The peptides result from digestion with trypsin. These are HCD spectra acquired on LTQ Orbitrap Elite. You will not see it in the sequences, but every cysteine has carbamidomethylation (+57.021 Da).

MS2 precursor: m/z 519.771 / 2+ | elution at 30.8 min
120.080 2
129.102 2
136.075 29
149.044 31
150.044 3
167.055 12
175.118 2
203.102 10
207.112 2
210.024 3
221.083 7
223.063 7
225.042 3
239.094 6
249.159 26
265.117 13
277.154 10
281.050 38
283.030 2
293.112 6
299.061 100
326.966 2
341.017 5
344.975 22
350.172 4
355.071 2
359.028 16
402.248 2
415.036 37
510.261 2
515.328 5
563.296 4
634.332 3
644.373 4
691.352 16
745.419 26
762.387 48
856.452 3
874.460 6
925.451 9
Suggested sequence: LYAGATWTR, probability 99%
Modifications: none
Theoretical neutral mass: 1037.5294 Da
Explained intensity: 28%
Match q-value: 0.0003
Order not shown by the fragments: T6-T8
What each peak is: 762.39 (y7), 136.08 (Y immonium), 249.16 (a2), 691.35 (y6), 277.15 (b2), 925.45 (y8), 563.30 (y4), 634.33 (y5), 175.12 (y1)
Likely interfering peptide: YETELNLR [z=2] - 293.11 (b2), 402.25 (y3), 515.33 (y4), 644.37 (y5), 745.42 (y6), 874.46 (y7)